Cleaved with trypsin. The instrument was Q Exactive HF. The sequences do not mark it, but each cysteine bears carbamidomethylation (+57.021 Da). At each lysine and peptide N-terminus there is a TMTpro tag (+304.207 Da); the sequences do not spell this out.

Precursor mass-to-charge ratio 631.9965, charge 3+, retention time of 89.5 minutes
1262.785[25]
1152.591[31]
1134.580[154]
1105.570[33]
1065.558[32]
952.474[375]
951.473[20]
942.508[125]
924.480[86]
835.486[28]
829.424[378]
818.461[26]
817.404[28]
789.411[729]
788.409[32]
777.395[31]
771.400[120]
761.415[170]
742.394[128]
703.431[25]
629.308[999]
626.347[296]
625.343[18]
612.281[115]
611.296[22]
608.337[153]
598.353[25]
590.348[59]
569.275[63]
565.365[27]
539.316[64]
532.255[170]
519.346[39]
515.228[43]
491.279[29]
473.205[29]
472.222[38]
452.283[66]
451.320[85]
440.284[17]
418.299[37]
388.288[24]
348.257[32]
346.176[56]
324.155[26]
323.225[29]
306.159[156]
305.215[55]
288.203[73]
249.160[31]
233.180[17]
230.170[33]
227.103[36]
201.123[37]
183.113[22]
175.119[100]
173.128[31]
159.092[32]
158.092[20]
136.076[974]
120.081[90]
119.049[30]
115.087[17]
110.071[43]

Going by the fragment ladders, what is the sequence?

The 3+ precursor at m/z 631.9965 corresponds to a neutral mass of 1892.968 Da.

Here is the y series, read from the C-terminus and starting from water plus a proton (19.018):
y1 175.119: +156.101 = R
y2 306.159: +131.040 = M
y4 532.255: +226.096 = maybe E + P; order not shown
y5 629.308: +97.053 = P
y6 742.394: +113.086 = L/I
y7 829.424: +87.030 = S
y8 942.508: +113.084 = L/I
y9 1105.570: +163.062 = Y
Spacing between the final y ion and MH+: 788.40 = an unread stretch

For the b series, read from the N-terminus and start from a proton (1.007):
b1 452.283: +451.276 = F with the terminal +304.21
b2 539.316: +87.033 = S
b3 626.347: +87.031 = S
b4 789.411: +163.064 = Y
b5 952.474: +163.063 = Y
b6 1065.558: +113.084 = L/I
b7 1152.591: +87.033 = S

That gives FSSYYLSLP{226.096}MR; these steps do not settle the rest. Leu and Ile weigh the same, so both are written L.

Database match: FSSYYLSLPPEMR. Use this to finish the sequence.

Gap 226.096 -> PE (226.095)
Total: 1892.967 Da calculated, 1892.968 Da from the precursor.

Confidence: 0.99
Interpreted peaks: Imm-F 120.08; Imm-Y 136.08; y1-NH3 158.09; int(LS-CO) 173.13; y1 175.12; int(LS-H2O) 183.11; int(LS) 201.12; int(PE) 227.10; intact tag 305.22; y2 306.16; int(PPE) 324.16; b1 452.28; y4-NH3 515.23; y4 532.26; b2 539.32; a3 598.35; b3-H2O 608.34; y5-H2O 611.30; y5-NH3 612.28; b3 626.35; y5 629.31; y6 742.39; a4 761.42; b4-H2O 771.40; b4 789.41; y7 829.42; a5 924.48; y8 942.51; b5 952.47; b6 1065.56; y9 1105.57; b7-H2O 1134.58; b7 1152.59